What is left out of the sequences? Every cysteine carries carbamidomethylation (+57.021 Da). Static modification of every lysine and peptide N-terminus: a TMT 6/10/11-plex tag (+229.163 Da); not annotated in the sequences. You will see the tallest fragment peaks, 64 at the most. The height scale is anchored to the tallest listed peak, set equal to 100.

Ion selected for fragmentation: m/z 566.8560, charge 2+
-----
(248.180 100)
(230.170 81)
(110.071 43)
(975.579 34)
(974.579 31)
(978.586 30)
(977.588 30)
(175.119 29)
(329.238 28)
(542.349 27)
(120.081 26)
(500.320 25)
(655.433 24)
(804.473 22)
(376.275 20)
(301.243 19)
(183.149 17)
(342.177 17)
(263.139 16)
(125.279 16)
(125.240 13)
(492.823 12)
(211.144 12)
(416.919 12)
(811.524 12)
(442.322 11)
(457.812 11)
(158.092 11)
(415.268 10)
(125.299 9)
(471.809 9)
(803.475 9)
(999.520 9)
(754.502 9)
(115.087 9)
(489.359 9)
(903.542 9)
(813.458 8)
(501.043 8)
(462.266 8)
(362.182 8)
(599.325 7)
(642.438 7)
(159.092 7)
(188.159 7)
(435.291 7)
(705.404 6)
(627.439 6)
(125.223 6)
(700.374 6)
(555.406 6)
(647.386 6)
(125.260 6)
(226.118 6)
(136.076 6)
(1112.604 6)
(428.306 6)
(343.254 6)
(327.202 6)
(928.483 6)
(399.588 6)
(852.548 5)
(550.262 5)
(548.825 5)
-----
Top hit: VVNLVGFR
P(correct): 0.99
Formula: C50[13C]4H90N13[15N]O12 | Theoretical neutral mass: 1131.6967 Da | Intensity explained: 32% | Backbone bonds with an ion: 7 of 7 | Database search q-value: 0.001 | From protein: Matrin-3 (matr3l1.2, A0A8C5AG15) | Stretches of unproven order: none
What each peak is: immonium F at 120.08; y1-NH3+ at 158.09; y1+ at 175.12; tag ion at 230.17; a1+ at 301.24; int VNL at 327.20; b1+ at 329.24; y3-NH3+ at 362.18; b2+ at 428.31; b3+ at 542.35; a4+ at 627.44; b4+ at 655.43; y6+ at 705.40; b5+ at 754.50; y7+ at 804.47; b6+ at 811.52

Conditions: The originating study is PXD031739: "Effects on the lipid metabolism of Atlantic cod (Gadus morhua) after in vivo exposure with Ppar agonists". The sample derives from Gadus morhua. Conditions of this sample: material: liver. Enzymatic digestion was performed using trypsin. The fragmentation method was HCD, and the measurements were made on Q Exactive.